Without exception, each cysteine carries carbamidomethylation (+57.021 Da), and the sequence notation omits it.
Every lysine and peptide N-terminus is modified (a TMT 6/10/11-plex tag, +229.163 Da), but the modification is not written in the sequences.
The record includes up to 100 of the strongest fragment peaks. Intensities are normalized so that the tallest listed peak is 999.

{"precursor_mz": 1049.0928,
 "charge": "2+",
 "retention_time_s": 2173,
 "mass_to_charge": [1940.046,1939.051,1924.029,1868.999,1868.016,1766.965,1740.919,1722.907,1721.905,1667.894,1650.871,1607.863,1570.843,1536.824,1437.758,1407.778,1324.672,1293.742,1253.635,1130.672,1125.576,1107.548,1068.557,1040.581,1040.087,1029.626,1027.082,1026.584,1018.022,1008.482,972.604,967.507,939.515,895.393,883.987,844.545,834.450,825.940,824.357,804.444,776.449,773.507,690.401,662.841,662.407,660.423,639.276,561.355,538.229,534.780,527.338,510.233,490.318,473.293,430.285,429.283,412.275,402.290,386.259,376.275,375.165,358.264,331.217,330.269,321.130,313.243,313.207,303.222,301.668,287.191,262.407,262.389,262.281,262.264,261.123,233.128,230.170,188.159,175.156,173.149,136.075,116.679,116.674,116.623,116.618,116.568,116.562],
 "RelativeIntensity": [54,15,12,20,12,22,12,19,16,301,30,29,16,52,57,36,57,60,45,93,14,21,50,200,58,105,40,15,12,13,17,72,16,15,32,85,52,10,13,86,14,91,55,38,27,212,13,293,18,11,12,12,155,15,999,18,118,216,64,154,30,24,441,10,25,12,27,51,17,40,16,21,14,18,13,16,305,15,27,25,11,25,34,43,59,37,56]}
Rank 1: TVPYNYTGQAIVANK
How sure: confident, 99%
Calculated monoisotopic mass: 2096.1672 Da; Share of listed intensity explained: 84%; Protein's organism: Oceanidesulfovibrio marinus; Cleavage: one end was not made by the enzyme
Assigned peaks: {"y1": 376.275, "y2": 490.318, "y3": 561.355, "y4": 660.423, "y5": 773.507, "y6": 844.545, "y7": 972.604, "y8": 1029.626, "y9": 1130.672, "y10": 1293.742, "y11": 1407.778, "y12": 1570.843, "y13": 1667.894, "y13^2+": 834.450, "y14": 1766.965, "y14^2+": 883.987, "b1": 331.217, "b2": 430.285, "b3": 527.338, "b4": 690.401, "b5": 804.444, "b6": 967.507, "b7": 1068.557, "b8": 1125.576, "b9": 1253.635, "b10": 1324.672, "b11": 1437.758, "b12": 1536.824, "b13": 1607.863, "b14": 1721.905, "y1-H2O": 358.264, "y2-NH3": 473.293, "y13-NH3": 1650.871, "y13-NH3^2+": 825.940, "b2-H2O": 412.275, "a1": 303.222, "a2": 402.290, "a4": 662.407, "a5": 776.449, "a6": 939.515, "parent-H2O^2+": 1040.087, "parent-NH3^2+": 1040.581, "internal PY-CO": 233.128, "internal PY": 261.123, "internal PYN": 375.165, "internal PYNY": 538.229, "internal PYNYT": 639.276, "imm Y": 136.075, "whole tag": 230.170, "b14 isotope": 1722.907}

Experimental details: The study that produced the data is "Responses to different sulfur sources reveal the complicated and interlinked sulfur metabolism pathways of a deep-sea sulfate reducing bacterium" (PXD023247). The biological material was derived from Oceanidesulfovibrio marinus. enzyme=trypsin. Fragment spectra were generated by HCD and measured on Q Exactive Plus.